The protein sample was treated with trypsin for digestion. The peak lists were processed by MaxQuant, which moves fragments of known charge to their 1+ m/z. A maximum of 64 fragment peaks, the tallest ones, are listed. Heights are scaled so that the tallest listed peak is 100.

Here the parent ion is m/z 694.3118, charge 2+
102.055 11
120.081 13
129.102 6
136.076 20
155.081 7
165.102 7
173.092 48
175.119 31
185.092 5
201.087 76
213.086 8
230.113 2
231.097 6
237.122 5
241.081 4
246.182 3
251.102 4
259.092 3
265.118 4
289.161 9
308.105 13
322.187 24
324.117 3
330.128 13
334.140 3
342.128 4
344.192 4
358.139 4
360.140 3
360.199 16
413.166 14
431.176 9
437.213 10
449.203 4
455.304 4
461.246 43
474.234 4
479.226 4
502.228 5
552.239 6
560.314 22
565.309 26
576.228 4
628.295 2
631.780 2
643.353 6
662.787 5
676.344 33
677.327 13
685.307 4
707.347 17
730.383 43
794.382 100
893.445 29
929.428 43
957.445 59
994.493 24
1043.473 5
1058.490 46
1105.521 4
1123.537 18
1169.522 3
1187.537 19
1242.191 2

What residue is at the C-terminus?
It is arginine (R).

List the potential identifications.
AEETYSM(+15.99)VTANR, probability 99%

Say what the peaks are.
794.38  y7
201.09  b2
957.45  y8
173.09  a2
1058.49  y9
730.38  y7-CH4SO
461.25  y4
175.12  y1
893.45  y8-CH4SO
994.49  y9-CH4SO
560.31  y5
136.08  imm. Y
1187.54  y10
1123.54  y10-CH4SO
707.35  y6
360.20  y3
413.17  b4-H2O
330.13  b3
102.06  imm. E
431.18  b4
289.16  y2
213.09  internal-ET-H2O
231.10  internal-ET
643.35  y6-CH4SO
237.12  internal-TY-CO
479.23  y8++
265.12  internal-TY
576.23  b5-H2O
342.13  internal-EET-H2O
241.08  internal-EE-H2O
685.31  precursor-H2O++
251.10  internal-YS
360.14  internal-EET
1169.52  y10-H2O
259.09  internal-EE
334.14  internal-SM(+15.99)V

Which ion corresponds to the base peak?
That's y7 at m/z 794.382, in other words the last 7 residues (SMVTANR), charge 1+.

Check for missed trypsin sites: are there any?
It has none.